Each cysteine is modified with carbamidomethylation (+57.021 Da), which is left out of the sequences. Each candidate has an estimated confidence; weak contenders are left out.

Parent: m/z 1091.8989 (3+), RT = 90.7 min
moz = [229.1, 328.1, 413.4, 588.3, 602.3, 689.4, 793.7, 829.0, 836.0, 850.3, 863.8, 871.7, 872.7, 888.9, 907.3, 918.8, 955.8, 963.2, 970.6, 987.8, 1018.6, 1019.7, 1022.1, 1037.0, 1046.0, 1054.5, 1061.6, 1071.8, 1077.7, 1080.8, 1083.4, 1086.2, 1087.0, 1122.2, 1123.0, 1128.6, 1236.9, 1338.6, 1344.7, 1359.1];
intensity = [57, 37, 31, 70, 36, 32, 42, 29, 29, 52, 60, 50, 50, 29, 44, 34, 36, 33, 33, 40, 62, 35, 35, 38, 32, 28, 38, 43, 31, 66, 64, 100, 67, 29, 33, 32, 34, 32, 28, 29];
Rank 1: LTVDAVKEREEWELLNN[Deamidated]SQFGLLGEVAGR (speculative, 35%); or LTVDAVKEREEWELLNNSQ[Deamidated]FGLLGEVAGR (speculative, 20%); or LTVDAVKEREEWELLN[Deamidated]NSQFGLLGEVAGR (speculative, 20%); or anything else (speculative, 25%)
The site of the modification is ambiguous.
Ions assigned (top candidate): 588.3 is y(6), 871.7 is y(9) +GLL, 1018.6 is y(10) +F, 1338.6 is y(23)^2, 987.8 is y(26)^3 +DAV, 1054.5 is y(28)^3 +TV, 793.7 is b(13)^2, 850.3 is b(14)^2 +L, 1128.6 is b(19)^2, 836.0 is y(16)-18^2, 1086.2 is parent-18^3, 1019.7 is y(10) M+1

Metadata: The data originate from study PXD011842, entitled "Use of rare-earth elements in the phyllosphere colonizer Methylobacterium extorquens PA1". This one is from Methylorubrum extorquens PA1. Conditions of this sample: strain: PA1; material: bacterial cells. Proteolytic enzyme: trypsin. The instrument was Orbitrap Fusion, and the fragmentation method was HCD. Fragment tolerance: 0.5 m/z.